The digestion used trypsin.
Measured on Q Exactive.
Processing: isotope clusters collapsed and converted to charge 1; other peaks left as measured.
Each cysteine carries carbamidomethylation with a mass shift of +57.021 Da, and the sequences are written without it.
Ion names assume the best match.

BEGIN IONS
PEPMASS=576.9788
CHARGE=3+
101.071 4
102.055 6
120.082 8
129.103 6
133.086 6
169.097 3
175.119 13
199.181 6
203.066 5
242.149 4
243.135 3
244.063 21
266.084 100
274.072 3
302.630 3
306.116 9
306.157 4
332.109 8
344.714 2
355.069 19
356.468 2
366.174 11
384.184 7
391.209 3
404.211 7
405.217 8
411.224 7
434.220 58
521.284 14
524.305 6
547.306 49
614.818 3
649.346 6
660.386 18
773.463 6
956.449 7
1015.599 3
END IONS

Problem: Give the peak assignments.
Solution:
imm. E 102.055
y1 175.119
b2 203.066
int(IGA) 242.149
y2 306.157
b3 332.109
int(PALE) 411.224
y4 434.220
int(PALEL) 524.305
y5 547.306
y6 660.386
y7 773.463
b9 956.449
y9 1015.599

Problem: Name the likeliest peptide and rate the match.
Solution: {"SDELTPALELIIGAMR": "very strong"}

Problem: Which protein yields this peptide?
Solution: LRRK2 ARM repeat domain-containing protein (Tb06.4M18.580, Q584T5), residues 582 to 597.

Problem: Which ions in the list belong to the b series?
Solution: b2, b3 and b9.